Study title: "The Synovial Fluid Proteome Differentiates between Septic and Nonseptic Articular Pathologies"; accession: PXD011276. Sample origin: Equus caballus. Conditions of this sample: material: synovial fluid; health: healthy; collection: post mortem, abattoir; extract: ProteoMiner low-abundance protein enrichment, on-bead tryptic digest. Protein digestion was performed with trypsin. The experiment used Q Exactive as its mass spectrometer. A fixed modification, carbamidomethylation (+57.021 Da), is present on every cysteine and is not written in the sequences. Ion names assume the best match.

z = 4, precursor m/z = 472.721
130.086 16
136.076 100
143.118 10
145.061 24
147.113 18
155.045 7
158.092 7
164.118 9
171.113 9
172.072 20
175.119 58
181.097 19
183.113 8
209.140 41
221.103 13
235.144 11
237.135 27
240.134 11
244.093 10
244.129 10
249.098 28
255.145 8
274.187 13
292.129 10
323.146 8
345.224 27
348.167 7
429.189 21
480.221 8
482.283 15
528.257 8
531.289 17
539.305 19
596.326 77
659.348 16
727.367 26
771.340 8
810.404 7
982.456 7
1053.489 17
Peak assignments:
175.119: y1
274.187: y2
345.224: y3
482.283: y4
539.305: y5
596.326: y6
727.367: y7
145.061: b2
244.129: b3
158.092: y1-NH3
810.404: y8-CH4SO
429.189: y8-NH3++
982.456: y10-CH4SO
1053.489: y11-CH4SO
143.118: int(VA-CO)
171.113: int(VA)
209.140: int(HV-CO)
237.135: int(HV)
244.093: int(AGD)
292.129: int(YQ)
323.146: int(GGHA)
528.257: int(VYQH)
136.076: imm. Y
First choice: SGVYQHVAGDM[Oxidation]MGGHAVR
Reliability: very likely, 95%
Chemical formula: C78H122N26O25S2 | Explained intensity: 71% | Cleavages seen: 9 of 17 | Order taken from the database: S1-G2, Y4-M11